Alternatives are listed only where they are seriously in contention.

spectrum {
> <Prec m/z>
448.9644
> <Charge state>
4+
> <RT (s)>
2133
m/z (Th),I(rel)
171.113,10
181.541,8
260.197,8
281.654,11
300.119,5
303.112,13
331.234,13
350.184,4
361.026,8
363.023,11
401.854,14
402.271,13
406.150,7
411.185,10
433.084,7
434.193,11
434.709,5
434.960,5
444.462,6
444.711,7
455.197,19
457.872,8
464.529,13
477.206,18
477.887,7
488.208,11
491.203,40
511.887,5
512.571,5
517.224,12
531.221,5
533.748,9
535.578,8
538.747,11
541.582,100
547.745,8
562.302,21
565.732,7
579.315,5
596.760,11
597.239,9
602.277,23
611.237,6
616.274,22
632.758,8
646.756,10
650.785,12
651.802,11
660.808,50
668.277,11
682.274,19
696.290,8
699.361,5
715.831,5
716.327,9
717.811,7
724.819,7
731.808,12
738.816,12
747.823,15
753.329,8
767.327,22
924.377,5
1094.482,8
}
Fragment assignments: b2 (171.113) | y2 (260.197) | y5++ (281.654) | int C[+57.0215]AA (303.112) | y3 (331.234) | y6++ (350.184) | y4 (402.271) | y15++++ (434.709) | y15++++ 13C (434.960) | p-H2O++++ (444.462) | p-NH3++++ (444.711) | y13+++ (512.571) | y9++ (538.747) | y14+++ (541.582) | y5 (562.302) | b11++ (616.274) | y11-H2O++ (651.802) | y11++ (660.808) | b12++ (696.290) | y6 (699.361) | y12-H2O++ (715.831) | y12-NH3++ (716.327) | b13++ (731.808) | b14++ (767.327) | b10 (1094.482)
Top hit: GISSQPFPELHC[+57.0215]AALK plus a calcium ion in place of two protons (+37.947 Da), site not determined (confidence 90%)
Species: Homo sapiens

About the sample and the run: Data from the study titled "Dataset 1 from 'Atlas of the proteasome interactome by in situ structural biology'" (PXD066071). The sample comes from Homo sapiens. Conditions of this sample: treatment: in situ SDA crosslinking with UV; fraction: SEC fraction 8. The protein sample was treated with trypsin for digestion. Run on Orbitrap Eclipse.